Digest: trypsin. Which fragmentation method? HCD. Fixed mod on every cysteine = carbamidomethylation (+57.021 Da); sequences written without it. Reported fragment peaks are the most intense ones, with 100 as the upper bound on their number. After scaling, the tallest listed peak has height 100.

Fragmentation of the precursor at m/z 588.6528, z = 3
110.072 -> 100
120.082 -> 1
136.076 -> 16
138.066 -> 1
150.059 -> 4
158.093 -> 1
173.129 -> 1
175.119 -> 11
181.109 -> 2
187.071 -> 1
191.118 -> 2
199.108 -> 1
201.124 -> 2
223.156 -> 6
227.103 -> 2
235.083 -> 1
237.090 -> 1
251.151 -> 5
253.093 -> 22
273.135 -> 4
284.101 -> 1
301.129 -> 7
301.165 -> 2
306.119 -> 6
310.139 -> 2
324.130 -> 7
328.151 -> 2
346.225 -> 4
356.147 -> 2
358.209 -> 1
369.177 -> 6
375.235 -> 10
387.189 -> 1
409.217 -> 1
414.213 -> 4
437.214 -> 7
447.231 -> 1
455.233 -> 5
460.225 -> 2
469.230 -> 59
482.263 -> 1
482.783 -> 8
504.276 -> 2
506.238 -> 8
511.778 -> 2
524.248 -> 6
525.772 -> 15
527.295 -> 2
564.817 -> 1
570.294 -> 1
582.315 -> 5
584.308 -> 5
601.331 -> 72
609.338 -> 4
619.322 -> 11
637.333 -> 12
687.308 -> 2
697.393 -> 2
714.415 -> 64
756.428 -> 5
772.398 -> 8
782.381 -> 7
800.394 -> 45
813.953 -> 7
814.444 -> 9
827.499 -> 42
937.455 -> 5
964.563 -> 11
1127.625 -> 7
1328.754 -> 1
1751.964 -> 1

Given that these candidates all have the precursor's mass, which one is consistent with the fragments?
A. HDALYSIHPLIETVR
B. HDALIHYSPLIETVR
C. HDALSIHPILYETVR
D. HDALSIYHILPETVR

HDALSIYHILPETVR, candidate D. The b and y ion matches total 15 for A, 11 for B, 11 for C and 21 for D.

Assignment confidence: high, 99%
Fragment ions:
  110.072 Imm-H
  136.076 Imm-Y
  158.093 y1-NH3+
  173.129 int. LS-CO
  175.119 y1+
  187.071 int. DA
  199.108 int. PE-CO
  201.124 int. LS
  223.156 int. HI-CO
  227.103 int. PE
  235.083 b2-H2O+
  251.151 int. HI
  253.093 b2+
  273.135 int. YH-CO
  301.129 int. YH
  306.119 b3-H2O+
  310.139 int. PET-H2O
  324.130 b3+
  328.151 int. PET
  358.209 y3-NH3+
  375.235 y3+
  387.189 int. DALS
  409.217 a4+
  414.213 int. IYH
  437.214 b4+
  460.225 b8-H2O++
  469.230 b8++
  482.783 y8++
  504.276 y4+
  506.238 b5-H2O+
  524.248 b5+
  525.772 b9++
  527.295 int. IYHI
  582.315 b10++
  584.308 y5-NH3+
  601.331 y5+
  609.338 a6+
  619.322 b6-H2O+
  637.333 b6+
  697.393 y6-NH3+
  714.415 y6+
  756.428 y13++
  772.398 a7+
  782.381 b7-H2O+
  800.394 b7+
  813.953 y14++
  827.499 y7+
  937.455 b8+
  964.563 y8+
  1127.625 y9+